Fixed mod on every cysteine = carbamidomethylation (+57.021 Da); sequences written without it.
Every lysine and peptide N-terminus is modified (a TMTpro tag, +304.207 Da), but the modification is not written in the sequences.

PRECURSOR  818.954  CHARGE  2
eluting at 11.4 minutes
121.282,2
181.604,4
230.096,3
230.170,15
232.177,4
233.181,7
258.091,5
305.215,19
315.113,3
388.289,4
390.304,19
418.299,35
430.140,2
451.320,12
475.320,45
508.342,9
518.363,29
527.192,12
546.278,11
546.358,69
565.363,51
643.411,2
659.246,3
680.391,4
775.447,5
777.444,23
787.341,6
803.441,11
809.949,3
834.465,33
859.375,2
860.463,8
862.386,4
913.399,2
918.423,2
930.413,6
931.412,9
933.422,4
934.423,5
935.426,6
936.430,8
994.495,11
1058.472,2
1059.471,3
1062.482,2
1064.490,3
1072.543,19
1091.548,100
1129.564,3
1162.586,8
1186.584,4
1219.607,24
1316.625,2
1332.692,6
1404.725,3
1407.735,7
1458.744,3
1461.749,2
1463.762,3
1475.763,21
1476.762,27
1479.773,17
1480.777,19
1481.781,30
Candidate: LGAPCGPDGGK
Confidence: near certain
PTMs: only the fixed ones; Chemical formula: C58[13C]14H119N15[15N]4O21S; Share of listed intensity explained: 71%; Source protein: Transcription factor Sp6 (Sp6, Q9ESX2); Neutral mass: 1635.893 Da; Residues whose order the peaks leave open: none
Ion assignments:
121.282,2 ?
181.604,4 ?
230.096,3 internal PC-CO
230.170,15 ?
232.177,4 ?
233.181,7 ?
258.091,5 internal PC
305.215,19 intact tag
315.113,3 internal PCG
388.289,4 ?
390.304,19 a1
418.299,35 b1
430.140,2 internal CGPD
451.320,12 y1
475.320,45 b2
508.342,9 y2
518.363,29 a3
527.192,12 internal PCGPD
546.278,11 y8^2+
546.358,69 b3
565.363,51 y3
643.411,2 b4
659.246,3 ?
680.391,4 y4
775.447,5 a5
777.444,23 y5
787.341,6 ?
803.441,11 b5
809.949,3 parent-H2O^2+
834.465,33 y6
859.375,2 ?
860.463,8 b6
862.386,4 ?
913.399,2 ?
918.423,2 ?
930.413,6 ?
931.412,9 ?
933.422,4 ?
934.423,5 ?
935.426,6 ?
936.430,8 ?
994.495,11 y7
1058.472,2 ?
1059.471,3 ?
1062.482,2 ?
1064.490,3 ?
1072.543,19 b8
1091.548,100 y8
1129.564,3 b9
1162.586,8 y9
1186.584,4 b10
1219.607,24 y10
1316.625,2 ?
1332.692,6 ?
1404.725,3 ?
1407.735,7 ?
1458.744,3 ?
1461.749,2 ?
1463.762,3 ?
1475.763,21 ?
1476.762,27 ?
1479.773,17 ?
1480.777,19 ?
1481.781,30 ?

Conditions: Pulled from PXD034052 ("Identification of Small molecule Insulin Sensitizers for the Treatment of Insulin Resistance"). The sample was prepared from Mus musculus. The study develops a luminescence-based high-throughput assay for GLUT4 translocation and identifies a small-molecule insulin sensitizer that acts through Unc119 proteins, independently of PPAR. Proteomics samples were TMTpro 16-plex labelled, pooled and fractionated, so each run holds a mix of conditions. Proteins were cut into peptides with trypsin. The instrument in this experiment was Orbitrap Eclipse; ions were fragmented by HCD.